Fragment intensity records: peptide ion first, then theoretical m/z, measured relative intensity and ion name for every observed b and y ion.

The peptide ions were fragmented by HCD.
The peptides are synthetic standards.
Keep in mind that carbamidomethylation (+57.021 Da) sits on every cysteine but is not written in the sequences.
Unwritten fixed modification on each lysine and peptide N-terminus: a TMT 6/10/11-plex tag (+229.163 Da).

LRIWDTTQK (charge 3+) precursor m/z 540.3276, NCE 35
250.181 9 b2++
252.671 1 y2++
303.195 3 y3++
306.723 2 b3++
343.254 1 b1+
376.276 23 y1+
399.763 3 b4++
457.276 100 b5++
499.355 1 b2+
504.334 22 y2+
507.800 5 b6++
558.324 5 b7++
605.382 15 y3+
622.353 5 b8++
638.864 1 y8++
706.430 31 y4+
821.457 5 y5+
913.546 4 b5+
1007.536 1 y6+
1014.593 1 b6+

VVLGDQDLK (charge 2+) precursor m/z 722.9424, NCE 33
329.239 94 b1+
376.276 39 y1+
428.307 75 b2+
489.360 100 y2+
541.391 42 b3+
558.827 2 y8++
598.413 10 b4+
604.387 11 y3+
713.440 53 b5+
732.445 48 y4+
841.498 6 b6+
847.472 8 y5+
904.494 36 y6+
956.525 44 b7+
1017.578 30 y7+
1069.609 7 b8+
1116.646 35 y8+

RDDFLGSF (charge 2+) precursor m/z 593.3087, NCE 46
166.086 100 y1+
253.118 25 y2+
382.200 25 b4++
386.271 17 b1+
438.742 8 b5++
467.253 8 b6++
501.298 17 b2+
616.325 100 b3+
763.394 21 b4+
876.478 8 b5+
933.499 4 b6+

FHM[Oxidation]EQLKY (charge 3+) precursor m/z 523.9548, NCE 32
182.081 7 y1+
257.652 34 b2++
331.170 34 b3++
377.239 21 b1+
395.691 39 b4++
459.721 50 b5++
514.298 86 b2+
516.263 4 b6++
539.339 100 y2+
652.423 75 y3+
661.333 5 b3+
780.482 36 y4+
790.376 12 b4+
909.524 21 y5+
918.434 5 b5+

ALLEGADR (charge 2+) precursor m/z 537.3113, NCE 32
175.119 100 y1+
290.146 2 y2+
301.207 25 b1+
361.183 1 y3+
414.291 24 b2+
418.204 47 y4+
527.375 28 b3+
547.247 8 y5+
656.418 48 b4+
660.331 14 y6+
713.440 20 b5+
773.415 20 y7+
784.477 18 b6+
899.504 73 b7+

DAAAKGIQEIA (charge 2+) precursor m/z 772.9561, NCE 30
203.139 2 y2+
345.197 24 b1+
416.234 10 b2+
458.287 17 b5++
460.240 1 y4+
486.798 15 b6++
487.271 11 b3+
543.340 27 b7++
558.308 6 b4+
607.369 43 b8++
671.890 100 b9++
728.432 47 b10++
915.566 1 b5+
972.588 2 b6+
987.604 2 y7+
1058.641 3 y8+
1085.672 2 b7+
1129.678 2 y9+
1200.715 4 y10+

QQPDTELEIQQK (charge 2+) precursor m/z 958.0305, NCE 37
358.229 100 b1+
376.276 89 y1+
486.287 85 b2+
504.334 37 y2+
632.393 38 y3+
698.367 38 b4+
745.477 27 y4+
799.415 12 b5+
874.520 18 y5+
928.457 29 b6+
987.604 16 y6+
1041.541 12 b7+
1116.646 10 y7+
1170.584 38 b8+
1217.694 20 y8+
1283.668 14 b9+
1332.721 4 y9+
1411.727 12 b10+
1429.774 36 y10+
1539.785 5 b11+
1557.832 5 y11+

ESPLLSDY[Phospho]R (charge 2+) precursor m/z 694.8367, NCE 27
175.119 5 y1+
359.213 14 b1+
418.149 100 y2+
446.245 12 b2+
620.208 4 y4+
656.382 7 b4+
733.292 2 y5+
769.466 7 b5+
856.498 2 b6+
943.428 6 y7+
971.525 38 b7+
1030.460 4 y8+
1214.554 1 b8+

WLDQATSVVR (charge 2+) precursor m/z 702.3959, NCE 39
175.119 91 y1+
274.187 9 y2+
373.256 7 y3+
416.250 60 b1+
460.288 8 y4+
529.334 23 b2+
561.336 8 y5+
632.373 11 y6+
644.361 87 b3+
760.431 100 y7+
772.419 32 b4+
843.456 20 b5+
875.458 28 y8+
944.504 12 b6+
988.542 38 y9+
1031.536 19 b7+
1130.604 11 b8+
1229.673 14 b9+

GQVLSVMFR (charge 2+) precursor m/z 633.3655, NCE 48
175.119 100 y1+
287.192 33 b1+
322.187 15 y2+
415.250 96 b2+
453.228 11 y3+
514.319 89 b3+
552.296 7 y4+
627.403 56 b4+
639.328 11 y5+
714.435 72 b5+
752.412 10 y6+
813.503 8 b6+
851.481 6 y7+
979.539 3 y8+